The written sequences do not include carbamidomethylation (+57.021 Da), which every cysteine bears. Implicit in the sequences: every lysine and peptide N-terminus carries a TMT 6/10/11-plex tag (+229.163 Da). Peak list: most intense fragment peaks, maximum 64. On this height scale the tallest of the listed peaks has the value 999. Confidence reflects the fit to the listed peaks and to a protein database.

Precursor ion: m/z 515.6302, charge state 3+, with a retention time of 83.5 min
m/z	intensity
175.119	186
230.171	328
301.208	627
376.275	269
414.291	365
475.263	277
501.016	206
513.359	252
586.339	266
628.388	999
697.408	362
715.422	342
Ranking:
- ALVDSLLEQTAR, 0.99
Mods: only the fixed ones; Theoretical neutral mass: 1543.8773 Da; Matched intensity: 83%; Bond coverage: 7 of 11; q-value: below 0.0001; Protein: Tektin (tekt1, A0A0R4IRF0); Location: 240-251; Species: Danio rerio; Precursor neutral mass: 1543.869 Da
Labelled peaks: 628.388 -> b4, 301.208 -> b1, 414.291 -> b2, 697.408 -> b5-H2O, 715.422 -> b5, 230.171 -> tag ion, 475.263 -> y4, 513.359 -> b3, 175.119 -> y1

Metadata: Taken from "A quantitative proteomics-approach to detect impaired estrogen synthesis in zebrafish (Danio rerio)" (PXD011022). The sample was sourced from Danio rerio. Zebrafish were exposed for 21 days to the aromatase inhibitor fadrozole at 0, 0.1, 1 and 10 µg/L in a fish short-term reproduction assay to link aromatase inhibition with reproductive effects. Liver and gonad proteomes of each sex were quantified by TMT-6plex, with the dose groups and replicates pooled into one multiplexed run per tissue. Cleavage enzyme: trypsin. Instrument of acquisition: Q Exactive.